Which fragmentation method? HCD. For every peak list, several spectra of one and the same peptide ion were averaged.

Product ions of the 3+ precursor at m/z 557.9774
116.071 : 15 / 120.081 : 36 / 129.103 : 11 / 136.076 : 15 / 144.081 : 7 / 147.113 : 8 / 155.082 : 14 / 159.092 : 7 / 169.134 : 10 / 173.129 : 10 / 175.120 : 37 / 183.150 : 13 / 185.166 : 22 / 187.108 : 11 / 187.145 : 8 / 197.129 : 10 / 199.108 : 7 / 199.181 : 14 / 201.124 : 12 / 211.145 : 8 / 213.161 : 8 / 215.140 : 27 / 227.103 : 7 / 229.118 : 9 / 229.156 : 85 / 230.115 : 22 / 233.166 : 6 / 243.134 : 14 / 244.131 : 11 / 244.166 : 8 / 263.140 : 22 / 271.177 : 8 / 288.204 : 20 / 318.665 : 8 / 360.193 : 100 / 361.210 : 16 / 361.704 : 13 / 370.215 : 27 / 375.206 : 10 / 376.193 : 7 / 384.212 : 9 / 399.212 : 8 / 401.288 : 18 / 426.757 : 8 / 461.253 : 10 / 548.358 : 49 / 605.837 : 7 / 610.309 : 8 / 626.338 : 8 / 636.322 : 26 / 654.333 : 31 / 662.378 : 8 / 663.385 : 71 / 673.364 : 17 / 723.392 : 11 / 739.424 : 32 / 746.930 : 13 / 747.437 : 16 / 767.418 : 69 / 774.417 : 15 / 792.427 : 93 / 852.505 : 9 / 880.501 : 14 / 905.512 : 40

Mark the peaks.
175.12 = y1, 288.20 = y2, 401.29 = y3, 548.36 = y4, 663.39 = y5, 792.43 = y6, 905.51 = y7, 399.21 = b4, 654.33 = b7, 767.42 = b8, 384.21 = b8(2+), 880.50 = b9, 636.32 = b12(2+), 271.18 = y2-17, 774.42 = y6-18, 318.67 = b7-18(2+), 375.21 = b8-18(2+), 626.34 = a7, 739.42 = a8, 852.51 = a9, 155.08 = internal GP, 187.15 = internal TL-28, 197.13 = internal TL-18, 199.11 = internal PT, 215.14 = internal TL, 243.13 = internal LE, 376.19 = internal DFI, 120.08 = imm. F

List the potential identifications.
AGNRGPTLLEDFILR
Assignment confidence: high
Other candidates: none